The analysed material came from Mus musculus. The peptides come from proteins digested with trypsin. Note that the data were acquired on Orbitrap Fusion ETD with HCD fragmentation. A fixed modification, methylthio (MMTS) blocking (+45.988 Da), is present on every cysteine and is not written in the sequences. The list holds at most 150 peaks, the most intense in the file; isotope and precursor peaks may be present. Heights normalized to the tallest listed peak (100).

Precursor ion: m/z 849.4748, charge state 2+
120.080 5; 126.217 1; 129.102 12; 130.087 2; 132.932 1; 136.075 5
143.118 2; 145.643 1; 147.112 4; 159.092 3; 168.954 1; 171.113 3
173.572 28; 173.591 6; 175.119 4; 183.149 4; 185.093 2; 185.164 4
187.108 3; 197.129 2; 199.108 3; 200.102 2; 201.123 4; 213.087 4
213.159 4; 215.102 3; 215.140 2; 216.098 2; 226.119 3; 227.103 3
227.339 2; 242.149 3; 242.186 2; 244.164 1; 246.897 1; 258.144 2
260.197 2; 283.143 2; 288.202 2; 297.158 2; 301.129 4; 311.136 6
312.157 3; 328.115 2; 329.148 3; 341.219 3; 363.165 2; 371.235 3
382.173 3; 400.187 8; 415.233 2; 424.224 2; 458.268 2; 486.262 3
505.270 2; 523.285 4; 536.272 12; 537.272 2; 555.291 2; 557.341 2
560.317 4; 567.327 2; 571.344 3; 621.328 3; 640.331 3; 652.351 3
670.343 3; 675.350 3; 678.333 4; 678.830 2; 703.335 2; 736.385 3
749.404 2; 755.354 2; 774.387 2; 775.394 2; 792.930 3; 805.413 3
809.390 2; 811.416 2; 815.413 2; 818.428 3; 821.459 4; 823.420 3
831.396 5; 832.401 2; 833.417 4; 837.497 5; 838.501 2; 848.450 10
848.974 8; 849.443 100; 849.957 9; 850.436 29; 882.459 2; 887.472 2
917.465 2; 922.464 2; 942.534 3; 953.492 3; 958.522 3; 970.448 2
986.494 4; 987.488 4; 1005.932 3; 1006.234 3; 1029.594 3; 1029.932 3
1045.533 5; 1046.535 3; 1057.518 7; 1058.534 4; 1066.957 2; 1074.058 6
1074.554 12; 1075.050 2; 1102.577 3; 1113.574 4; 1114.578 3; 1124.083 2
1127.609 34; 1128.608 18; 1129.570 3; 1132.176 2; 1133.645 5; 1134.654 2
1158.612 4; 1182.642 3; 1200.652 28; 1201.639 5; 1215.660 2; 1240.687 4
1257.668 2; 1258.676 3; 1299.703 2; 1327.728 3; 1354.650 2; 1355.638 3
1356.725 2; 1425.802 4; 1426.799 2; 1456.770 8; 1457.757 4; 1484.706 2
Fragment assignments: 175.119 y1, 560.317 y5, 675.350 y6, 917.465 y8, 1127.609 y10, 1240.687 y11, 1327.728 y12, 1456.770 y13, 792.930 y14^2, 242.186 b2, 371.235 b3, 458.268 b4, 571.344 b5, 415.233 y4-NH3, 1128.608 y10 iso1
Leading candidate: IKESLPIELDQLSGR
Conf.: firm, 99%
Mods: none
Monoisotopic mass: 1696.9359 Da
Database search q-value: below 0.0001
Taxon: Mus musculus
Residues whose order the peaks leave open: P6-I7, E8-L9, Q11-G14
Likely also present: EAQAVPATLQELEATK (2+, m/z 849.95): 147.112 y1, 329.148 b3, 400.187 b4, 818.428 y7, 1200.652 y11